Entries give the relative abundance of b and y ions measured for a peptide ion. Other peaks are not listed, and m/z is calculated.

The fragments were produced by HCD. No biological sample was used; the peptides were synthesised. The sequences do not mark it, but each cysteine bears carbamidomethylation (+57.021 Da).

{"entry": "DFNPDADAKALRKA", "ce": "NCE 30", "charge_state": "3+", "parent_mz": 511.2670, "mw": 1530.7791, "data": [[1058.595,3,"y_10"],[943.568,3,"y_9"],[872.531,3,"y_8"],[757.504,5,"y_7"],[686.467,3,"y_6"],[635.349,56,"y_12++"],[578.328,100,"y_11++"],[558.372,7,"y_5"],[529.801,10,"y_10++"],[487.335,3,"y_4"],[472.288,12,"y_9++"],[379.256,8,"y_7++"],[377.146,4,"b_3"],[374.251,2,"y_3"],[343.737,1,"y_6++"],[263.103,14,"b_2"],[218.150,1,"y_2"]]}

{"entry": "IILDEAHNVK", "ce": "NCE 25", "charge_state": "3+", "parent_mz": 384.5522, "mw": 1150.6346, "data": [[925.474,8,"y_8"],[812.390,54,"y_7"],[697.363,23,"y_6"],[568.320,16,"y_5"],[519.783,27,"y_9++"],[497.283,13,"y_4"],[463.241,100,"y_8++"],[406.698,27,"y_7++"],[360.224,7,"y_3"],[349.185,8,"y_6++"],[284.664,3,"y_5++"],[249.145,1,"y_4++"],[246.181,2,"y_2"],[227.175,20,"b_2"],[147.113,6,"y_1"]]}

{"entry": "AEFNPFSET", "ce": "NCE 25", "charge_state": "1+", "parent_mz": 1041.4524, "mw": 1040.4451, "data": [[922.394,19,"b_8"],[841.373,3,"y_7"],[793.352,12,"b_7"],[706.320,13,"b_6"],[694.304,12,"y_6"],[580.261,100,"y_5"],[559.251,9,"b_5"],[483.209,1,"y_4"],[462.198,11,"b_4"],[348.155,3,"b_3"],[336.140,3,"y_3"],[201.087,4,"b_2"]]}

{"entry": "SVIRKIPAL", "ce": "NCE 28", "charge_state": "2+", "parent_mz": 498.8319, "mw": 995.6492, "data": [[865.562,5,"b_8"],[810.556,11,"y_7"],[697.472,100,"y_6"],[584.388,11,"b_5"],[456.293,3,"b_4"],[455.316,1,"y_8++"],[433.285,48,"b_8++"],[413.276,4,"y_4"],[405.782,5,"y_7++"],[397.766,16,"b_7++"],[349.240,6,"y_6++"],[300.192,73,"y_3"],[203.139,4,"y_2"],[187.108,13,"b_2"],[132.102,3,"y_1"]]}

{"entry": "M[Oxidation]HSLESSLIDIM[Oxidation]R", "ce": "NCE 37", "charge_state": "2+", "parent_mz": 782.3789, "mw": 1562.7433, "data": [[1279.656,14,"y_11"],[1192.624,7,"y_10"],[1079.540,8,"y_9"],[950.498,12,"y_8"],[901.408,1,"b_8"],[863.466,4,"y_7"],[788.324,1,"b_7"],[776.433,3,"y_6"],[708.861,4,"y_12++"],[663.349,5,"y_5"],[614.260,7,"b_5"],[550.265,12,"y_4"],[485.218,5,"b_4"],[435.238,21,"y_3"],[372.134,34,"b_3"],[322.154,3,"y_2"],[285.102,100,"b_2"],[175.119,21,"y_1"]]}

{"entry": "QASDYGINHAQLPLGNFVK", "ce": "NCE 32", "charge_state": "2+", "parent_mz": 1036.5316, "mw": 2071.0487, "data": [[1872.960,3,"y_17"],[1670.901,2,"y_15"],[1507.838,7,"y_14"],[1450.817,3,"y_13"],[1337.732,22,"y_12"],[1298.612,20,"b_12"],[1223.690,14,"y_11"],[1185.528,12,"b_11"],[1086.631,23,"y_10"],[1057.470,12,"b_10"],[1015.594,13,"y_9"],[986.433,10,"b_9"],[972.502,4,"y_18++"],[963.479,3,"b_18++"],[936.984,8,"y_17++"],[913.945,2,"b_17++"],[893.468,3,"y_16++"],[887.535,27,"y_8"],[849.374,2,"b_8"],[840.410,4,"b_16++"],[835.954,17,"y_15++"],[774.451,100,"y_7"],[754.423,7,"y_14++"],[735.331,5,"b_7"],[725.912,2,"y_13++"],[677.398,9,"y_6"],[669.370,6,"y_12++"],[649.810,2,"b_12++"],[622.247,3,"b_6"],[612.348,5,"y_11++"],[565.225,2,"b_5"],[564.314,32,"y_5"],[507.293,13,"y_4"],[402.162,6,"b_4"],[393.250,15,"y_3"],[287.135,2,"b_3"],[246.181,18,"y_2"],[200.103,8,"b_2"],[147.113,21,"y_1"]]}

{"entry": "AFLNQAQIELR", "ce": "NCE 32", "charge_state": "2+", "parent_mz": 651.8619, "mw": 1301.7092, "data": [[1084.611,40,"y_9"],[971.527,100,"y_8"],[857.484,56,"y_7"],[773.394,2,"b_7"],[729.425,99,"y_6"],[658.388,49,"y_5"],[645.336,3,"b_6"],[574.298,6,"b_5"],[542.809,4,"y_9++"],[530.330,33,"y_4"],[486.267,4,"y_8++"],[446.240,7,"b_4"],[417.246,31,"y_3"],[332.197,14,"b_3"],[288.203,31,"y_2"],[219.113,85,"b_2"],[175.119,21,"y_1"]]}

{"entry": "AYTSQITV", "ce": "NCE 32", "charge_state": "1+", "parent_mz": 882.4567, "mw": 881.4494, "data": [[765.378,6,"b_7"],[664.330,35,"b_6"],[551.246,63,"b_5"],[423.187,20,"b_4"],[336.155,100,"b_3"],[332.218,8,"y_3"],[235.108,87,"b_2"],[219.134,21,"y_2"]]}

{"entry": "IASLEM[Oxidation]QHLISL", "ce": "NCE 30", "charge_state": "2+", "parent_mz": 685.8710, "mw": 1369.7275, "data": [[1257.651,14,"y_11"],[1239.640,3,"b_11"],[1186.614,28,"y_10"],[1152.608,10,"b_10"],[1099.582,7,"y_9"],[1039.524,24,"b_9"],[986.498,19,"y_8"],[926.440,20,"b_8"],[857.455,12,"y_7"],[789.381,2,"b_7"],[710.420,4,"y_6"],[629.329,2,"y_11++"],[620.324,5,"b_11++"],[593.810,2,"y_10++"],[582.361,12,"y_5"],[576.808,3,"b_10++"],[550.294,2,"y_9++"],[520.266,24,"b_9++"],[514.287,3,"b_5"],[493.752,2,"y_8++"],[463.724,24,"b_8++"],[385.245,4,"b_4"],[332.218,5,"y_3"],[272.160,42,"b_3"],[219.134,87,"y_2"],[185.128,100,"b_2"],[132.102,19,"y_1"],[110.071,1,"imm H"]]}

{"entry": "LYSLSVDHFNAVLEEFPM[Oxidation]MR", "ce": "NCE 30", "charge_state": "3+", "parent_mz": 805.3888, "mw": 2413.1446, "data": [[1352.634,7,"y_11"],[1346.674,44,"b_12"],[1247.605,45,"b_11"],[1176.568,10,"b_10"],[1167.554,7,"y_9"],[1069.506,64,"y_18++"],[1068.485,47,"y_8"],[1062.526,8,"b_9"],[969.448,6,"y_16++"],[955.401,52,"y_7"],[826.359,45,"y_6"],[697.316,72,"y_5"],[624.306,25,"b_11++"],[588.788,8,"b_10++"],[550.248,100,"y_4"],[453.195,5,"y_3"],[364.187,7,"b_3"],[349.162,6,"y_5++"],[277.155,50,"b_2"],[275.627,32,"y_4++"],[175.119,30,"y_1"]]}

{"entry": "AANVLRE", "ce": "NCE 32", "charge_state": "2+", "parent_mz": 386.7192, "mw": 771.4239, "data": [[701.394,23,"y_6"],[630.357,100,"y_5"],[516.314,39,"y_4"],[417.246,60,"y_3"],[304.162,17,"y_2"],[257.124,11,"b_3"],[148.060,2,"y_1"],[143.081,30,"b_2"]]}

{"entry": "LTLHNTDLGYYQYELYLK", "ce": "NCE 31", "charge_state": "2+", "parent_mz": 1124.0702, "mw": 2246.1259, "data": [[1782.859,14,"y_14"],[1711.796,4,"b_14"],[1668.816,19,"y_13"],[1567.768,16,"y_12"],[1452.741,22,"y_11"],[1419.690,25,"b_12"],[1339.657,53,"y_10"],[1291.632,30,"b_11"],[1282.635,14,"y_9"],[1128.568,46,"b_10"],[1119.572,31,"y_8"],[1067.528,12,"y_17++"],[1017.004,26,"y_16++"],[994.475,4,"b_16++"],[965.505,21,"b_9"],[960.462,100,"y_15++"],[956.509,20,"y_7"],[912.944,10,"b_15++"],[908.484,43,"b_8"],[856.402,26,"b_14++"],[828.450,34,"y_6"],[795.400,71,"b_7"],[791.880,22,"b_13++"],[710.349,30,"b_12++"],[680.373,25,"b_6"],[665.387,30,"y_5"],[646.320,11,"b_11++"],[579.325,48,"b_5"],[564.788,5,"b_10++"],[536.344,52,"y_4"],[465.282,70,"b_4"],[423.260,72,"y_3"],[260.197,59,"y_2"],[215.139,10,"b_2"],[147.113,37,"y_1"]]}